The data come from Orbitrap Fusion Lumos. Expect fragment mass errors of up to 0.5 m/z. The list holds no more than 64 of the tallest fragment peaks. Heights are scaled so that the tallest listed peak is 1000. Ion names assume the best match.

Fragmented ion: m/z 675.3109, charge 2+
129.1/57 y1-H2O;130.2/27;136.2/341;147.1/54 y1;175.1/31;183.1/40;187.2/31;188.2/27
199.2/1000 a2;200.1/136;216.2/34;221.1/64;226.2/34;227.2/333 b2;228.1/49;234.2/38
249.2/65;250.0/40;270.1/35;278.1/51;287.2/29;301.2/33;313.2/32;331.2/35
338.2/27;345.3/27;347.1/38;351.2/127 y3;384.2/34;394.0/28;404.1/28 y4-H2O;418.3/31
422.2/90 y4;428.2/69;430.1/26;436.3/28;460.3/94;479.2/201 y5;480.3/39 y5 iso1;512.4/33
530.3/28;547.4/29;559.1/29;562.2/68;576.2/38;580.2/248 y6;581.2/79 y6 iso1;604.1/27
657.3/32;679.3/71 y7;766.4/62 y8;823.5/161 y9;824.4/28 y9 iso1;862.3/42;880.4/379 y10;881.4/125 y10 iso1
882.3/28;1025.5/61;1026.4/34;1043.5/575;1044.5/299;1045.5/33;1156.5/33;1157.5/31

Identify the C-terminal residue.
That is lysine (K).

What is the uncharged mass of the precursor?
1348.607 Da, from (m/z − 1.00728) × 2.

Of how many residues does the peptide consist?
Residues: 13.

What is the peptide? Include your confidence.
IIY[Phospho]GGSVTGATCK, 0.98

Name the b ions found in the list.
b2.

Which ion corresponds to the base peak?
What appears at m/z 199.2 is a2, namely the first 2 residues (II), charge 1+, minus CO.

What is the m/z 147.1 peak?
The ion y1 accounts for m/z 147.1: the last residue (K), charge 1+.

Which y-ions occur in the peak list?
y1, y3, y4, y5, y6, y7, y8, y9 and y10.